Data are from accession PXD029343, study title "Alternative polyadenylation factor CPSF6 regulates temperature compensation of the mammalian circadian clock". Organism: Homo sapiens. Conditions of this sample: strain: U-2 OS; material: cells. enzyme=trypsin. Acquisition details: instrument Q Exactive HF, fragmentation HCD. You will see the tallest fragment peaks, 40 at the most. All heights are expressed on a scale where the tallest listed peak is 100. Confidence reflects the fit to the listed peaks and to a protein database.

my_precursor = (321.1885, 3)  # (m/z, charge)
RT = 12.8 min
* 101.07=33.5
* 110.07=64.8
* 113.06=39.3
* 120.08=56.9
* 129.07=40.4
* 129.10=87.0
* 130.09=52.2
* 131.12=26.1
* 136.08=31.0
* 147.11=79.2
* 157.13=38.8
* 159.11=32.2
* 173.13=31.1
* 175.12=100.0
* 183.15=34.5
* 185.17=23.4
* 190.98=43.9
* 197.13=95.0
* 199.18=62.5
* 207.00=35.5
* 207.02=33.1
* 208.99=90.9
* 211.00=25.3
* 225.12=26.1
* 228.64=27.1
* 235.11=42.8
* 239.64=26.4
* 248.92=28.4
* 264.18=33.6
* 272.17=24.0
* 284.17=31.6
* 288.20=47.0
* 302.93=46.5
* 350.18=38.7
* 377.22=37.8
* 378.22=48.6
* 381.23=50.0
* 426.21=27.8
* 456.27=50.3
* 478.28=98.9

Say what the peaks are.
{"y1": 147.11, "y2": 284.17, "y3": 381.23, "y4": 478.28, "y4^2+": 239.64, "y1-18": 129.10, "y1-17": 130.09, "a2": 199.18, "immonium Q": 101.07, "immonium H": 110.07}

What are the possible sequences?
IIQEPPHK (confidence 99%)

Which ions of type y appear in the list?
y1, y2, y3 and y4.